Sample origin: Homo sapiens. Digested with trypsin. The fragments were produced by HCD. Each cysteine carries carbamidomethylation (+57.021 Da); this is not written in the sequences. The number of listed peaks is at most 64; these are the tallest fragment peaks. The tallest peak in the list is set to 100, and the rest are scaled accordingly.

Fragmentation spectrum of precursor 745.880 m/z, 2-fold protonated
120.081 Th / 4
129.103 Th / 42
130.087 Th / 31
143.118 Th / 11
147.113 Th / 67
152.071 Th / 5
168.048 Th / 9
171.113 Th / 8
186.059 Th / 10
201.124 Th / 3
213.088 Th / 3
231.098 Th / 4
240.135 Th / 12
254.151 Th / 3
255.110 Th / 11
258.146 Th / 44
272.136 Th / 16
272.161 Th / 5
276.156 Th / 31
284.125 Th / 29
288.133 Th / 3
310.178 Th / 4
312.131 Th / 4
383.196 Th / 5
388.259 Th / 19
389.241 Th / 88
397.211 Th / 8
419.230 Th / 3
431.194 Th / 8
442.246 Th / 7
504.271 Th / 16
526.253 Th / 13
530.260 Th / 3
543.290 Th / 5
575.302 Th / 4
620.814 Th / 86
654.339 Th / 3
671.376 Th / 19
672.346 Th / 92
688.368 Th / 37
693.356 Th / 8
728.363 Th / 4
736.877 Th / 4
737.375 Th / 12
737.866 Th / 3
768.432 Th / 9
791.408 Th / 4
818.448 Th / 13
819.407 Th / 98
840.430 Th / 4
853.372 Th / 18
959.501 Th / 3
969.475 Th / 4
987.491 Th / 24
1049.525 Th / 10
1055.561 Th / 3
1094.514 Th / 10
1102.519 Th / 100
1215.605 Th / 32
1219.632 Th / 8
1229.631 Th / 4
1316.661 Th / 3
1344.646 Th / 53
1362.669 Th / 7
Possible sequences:
1) DRGLTEFPADLQ(+0.98)K	confident, 99%
Molecular formula: C65H103N17O23; Calculated monoisotopic mass: 1489.7413 Da; Intensity explained: 71%; Cleavages seen: 10 of 12; Source protein: Leucine-rich repeat-containing protein 57 (LRRC57, Q8N9N7); Residues: 23-35; Neutral mass: 1489.745 Da; Order not fixed by the main ion series: G3-L4, E6-F7
Ion assignments:
* 147.113 = y1 +K
* 276.156 = y2 +Q(+0.98)
* 389.241 = y3 +L
* 504.271 = y4 +D
* 575.302 = y5 +A
* 1049.525 = y9
* 1219.632 = y11 +GL
* 688.368 = y12 2+ +R
* 272.136 = b2 +DR
* 442.246 = b4 +GL
* 543.290 = b5 +T
* 819.407 = b7 +EF
* 987.491 = b9 +PA
* 1102.519 = b10 +D
* 1215.605 = b11 +L
* 1344.646 = b12 +Q(+0.98)
* 129.103 = y1-H2O
* 130.087 = y1-NH3
* 258.146 = y2-H2O
* 654.339 = y6-H2O
* 255.110 = b2-NH3
* 312.131 = b3-NH3
* 969.475 = b9-H2O
* 791.408 = a7
* 959.501 = a9
* 1316.661 = a12
* 736.877 = parent-H2O 2+
* 737.375 = parent-NH3 2+
* 143.118 = internal GL-CO
* 171.113 = internal GL
* 213.088 = internal TE-H2O
* 231.098 = internal TE
* 254.151 = internal GLT-H2O
* 272.161 = internal GLT
* 284.125 = internal PAD
* 397.211 = internal PADL
* 431.194 = internal FPAD
* 526.253 = internal PADLQ(+0.98)
* 120.081 = Imm-F